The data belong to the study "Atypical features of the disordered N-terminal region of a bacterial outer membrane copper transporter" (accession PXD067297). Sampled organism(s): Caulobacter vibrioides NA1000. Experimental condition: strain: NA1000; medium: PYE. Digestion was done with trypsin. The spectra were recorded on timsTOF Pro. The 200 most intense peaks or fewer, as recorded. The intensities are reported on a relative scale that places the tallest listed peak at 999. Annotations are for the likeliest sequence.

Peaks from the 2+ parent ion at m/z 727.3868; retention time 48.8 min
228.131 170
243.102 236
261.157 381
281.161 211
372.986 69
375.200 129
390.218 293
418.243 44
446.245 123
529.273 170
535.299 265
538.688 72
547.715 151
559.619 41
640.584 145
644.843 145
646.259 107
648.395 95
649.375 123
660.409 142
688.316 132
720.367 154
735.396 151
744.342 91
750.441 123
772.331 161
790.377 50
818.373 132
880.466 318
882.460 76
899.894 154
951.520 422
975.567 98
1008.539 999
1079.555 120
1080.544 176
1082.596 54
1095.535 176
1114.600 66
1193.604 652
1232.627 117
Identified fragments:
m/z 1008.539: y9+
m/z 1193.604: y11+
m/z 951.520: y8+
m/z 261.157: b2+
m/z 880.466: y7+
m/z 535.299: y4+
m/z 644.843: y12-H2O++
m/z 688.316: b7-NH3+
m/z 375.200: b3+
m/z 446.245: b4+
m/z 1079.555: y10+
m/z 648.395: y5+
m/z 418.243: a4+
Best match: FINAGAMTIFNVR
Probability: 99%
Molecular formula: C66H104N18O17S
Matched intensity: 51%
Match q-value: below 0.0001
Order not shown by the fragments: F1-I2, M7-T8, F10-R13